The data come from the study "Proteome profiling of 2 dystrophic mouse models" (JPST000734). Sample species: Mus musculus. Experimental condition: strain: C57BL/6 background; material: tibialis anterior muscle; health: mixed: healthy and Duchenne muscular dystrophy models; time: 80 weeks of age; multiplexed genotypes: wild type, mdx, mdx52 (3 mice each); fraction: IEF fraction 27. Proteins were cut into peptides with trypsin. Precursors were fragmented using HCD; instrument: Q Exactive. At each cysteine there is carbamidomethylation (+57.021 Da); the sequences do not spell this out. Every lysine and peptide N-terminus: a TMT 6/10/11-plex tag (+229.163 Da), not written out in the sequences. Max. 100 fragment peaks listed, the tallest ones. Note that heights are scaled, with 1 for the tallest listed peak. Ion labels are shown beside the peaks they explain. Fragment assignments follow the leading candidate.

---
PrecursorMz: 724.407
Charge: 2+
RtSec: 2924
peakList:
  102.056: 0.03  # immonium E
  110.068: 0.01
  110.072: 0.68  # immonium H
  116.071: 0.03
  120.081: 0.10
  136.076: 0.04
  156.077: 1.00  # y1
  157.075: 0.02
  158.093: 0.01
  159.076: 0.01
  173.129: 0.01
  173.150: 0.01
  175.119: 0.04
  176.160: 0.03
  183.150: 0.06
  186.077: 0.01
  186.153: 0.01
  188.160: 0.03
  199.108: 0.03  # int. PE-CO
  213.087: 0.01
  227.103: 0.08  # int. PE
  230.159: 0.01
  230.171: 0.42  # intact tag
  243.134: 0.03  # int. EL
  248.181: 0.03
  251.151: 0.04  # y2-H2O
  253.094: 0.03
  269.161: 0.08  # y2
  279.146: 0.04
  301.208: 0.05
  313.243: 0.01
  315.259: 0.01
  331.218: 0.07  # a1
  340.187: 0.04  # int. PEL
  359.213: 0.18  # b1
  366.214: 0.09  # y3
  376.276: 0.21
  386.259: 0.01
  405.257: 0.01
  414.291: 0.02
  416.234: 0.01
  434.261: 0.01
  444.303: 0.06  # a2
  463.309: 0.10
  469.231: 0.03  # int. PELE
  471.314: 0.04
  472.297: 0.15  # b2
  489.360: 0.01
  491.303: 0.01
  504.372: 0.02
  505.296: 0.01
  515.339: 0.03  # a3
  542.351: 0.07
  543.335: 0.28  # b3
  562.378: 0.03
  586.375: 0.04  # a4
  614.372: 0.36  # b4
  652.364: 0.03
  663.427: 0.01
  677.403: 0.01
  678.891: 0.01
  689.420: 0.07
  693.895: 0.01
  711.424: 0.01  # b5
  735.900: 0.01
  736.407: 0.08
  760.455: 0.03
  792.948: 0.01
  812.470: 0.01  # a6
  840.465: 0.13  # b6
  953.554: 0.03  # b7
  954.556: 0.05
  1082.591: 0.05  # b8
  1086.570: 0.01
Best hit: EIAAPELEPLH
Posterior probability: 0.99
Other possibilities: none close
Molecular formula: C63[13C]4H107N14[15N]O20
Calculated monoisotopic mass: 1446.7921 Da
Explained intensity: 72%
Bond coverage: 10 of 10
Organism: Mus musculus
Termini: one end was not made by the enzyme